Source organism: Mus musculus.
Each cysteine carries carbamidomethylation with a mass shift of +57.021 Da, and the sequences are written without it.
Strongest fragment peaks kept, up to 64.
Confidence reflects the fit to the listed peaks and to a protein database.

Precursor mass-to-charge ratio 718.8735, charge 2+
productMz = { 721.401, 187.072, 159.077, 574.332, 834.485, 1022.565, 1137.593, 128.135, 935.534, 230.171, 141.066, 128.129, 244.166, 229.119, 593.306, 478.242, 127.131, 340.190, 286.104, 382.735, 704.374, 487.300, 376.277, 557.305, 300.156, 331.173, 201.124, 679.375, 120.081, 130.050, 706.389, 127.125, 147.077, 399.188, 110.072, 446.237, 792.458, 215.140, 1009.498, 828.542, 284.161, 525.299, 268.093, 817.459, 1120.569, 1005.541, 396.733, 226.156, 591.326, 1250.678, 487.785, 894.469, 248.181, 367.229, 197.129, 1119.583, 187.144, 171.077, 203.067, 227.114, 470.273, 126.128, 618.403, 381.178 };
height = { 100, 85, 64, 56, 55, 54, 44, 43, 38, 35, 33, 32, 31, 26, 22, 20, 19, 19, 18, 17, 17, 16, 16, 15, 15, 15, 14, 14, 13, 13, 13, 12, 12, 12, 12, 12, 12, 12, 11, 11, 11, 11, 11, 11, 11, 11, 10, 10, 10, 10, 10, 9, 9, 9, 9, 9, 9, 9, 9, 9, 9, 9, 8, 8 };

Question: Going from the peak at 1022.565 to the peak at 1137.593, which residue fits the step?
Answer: gap=115.028; residue=asparagine (N) with deamidation; residue mass=115.027

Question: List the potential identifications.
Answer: GELN[Deamidated]STLFSSRPK, 99%

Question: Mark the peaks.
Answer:
imm. F 120.081
a2 159.077
b2 187.072
TL-CO internal 187.144
TL-H2O internal 197.129
LN[Deamidated]-CO internal 201.124
N[Deamidated]S internal 203.067
TL internal 215.140
y2-H2O 226.156
LN[Deamidated] internal 229.119
y2 244.166
b3 300.156
SSR internal 331.173
y4-NH3 470.273
FSSR internal 478.242
y4 487.300
y5-NH3 557.305
y5 574.332
y6-NH3 704.374
y6 721.401
y7-NH3 817.459
y7 834.485
y8 935.534
y9-NH3 1005.541
y9 1022.565
y10-H2O 1119.583
y10-NH3 1120.569
y10 1137.593
y11 1250.678

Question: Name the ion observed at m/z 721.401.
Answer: The peak at m/z 721.401 is the ion y6, which here means the last 6 residues (FSSRPK), charge 1+.